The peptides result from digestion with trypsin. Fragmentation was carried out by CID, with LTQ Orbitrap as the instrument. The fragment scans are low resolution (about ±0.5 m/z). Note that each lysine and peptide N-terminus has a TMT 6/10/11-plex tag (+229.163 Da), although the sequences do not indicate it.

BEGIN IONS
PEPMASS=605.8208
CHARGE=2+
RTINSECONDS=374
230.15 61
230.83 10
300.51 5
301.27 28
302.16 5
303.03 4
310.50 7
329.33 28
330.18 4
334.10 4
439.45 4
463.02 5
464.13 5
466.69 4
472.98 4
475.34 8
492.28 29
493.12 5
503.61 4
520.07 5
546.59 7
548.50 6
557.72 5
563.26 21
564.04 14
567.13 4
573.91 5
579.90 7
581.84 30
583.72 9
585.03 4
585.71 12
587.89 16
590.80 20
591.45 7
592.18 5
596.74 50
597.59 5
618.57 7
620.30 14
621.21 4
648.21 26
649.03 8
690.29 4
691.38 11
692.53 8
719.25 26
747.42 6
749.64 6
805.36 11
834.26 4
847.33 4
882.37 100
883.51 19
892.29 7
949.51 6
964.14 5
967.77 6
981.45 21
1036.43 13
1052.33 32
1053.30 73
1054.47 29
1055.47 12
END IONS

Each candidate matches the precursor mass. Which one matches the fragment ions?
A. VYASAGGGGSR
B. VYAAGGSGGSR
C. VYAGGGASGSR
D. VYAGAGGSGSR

Option D. A count of matched b and y ions gives 9 for A, 12 for B, 12 for C and 15 for D.

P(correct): 0.99
Identified fragments:
301.27,a1
329.33,b1
492.28,b2
493.12,b2 M+1
563.26,b3
596.74,prec-H2O^2
620.30,b4
621.21,b4 M+1
648.21,y8
649.03,y8 M+1
691.38,b5
719.25,y9
805.36,b7
882.37,y10
883.51,y10 M+1
892.29,b8
949.51,b9
1036.43,b10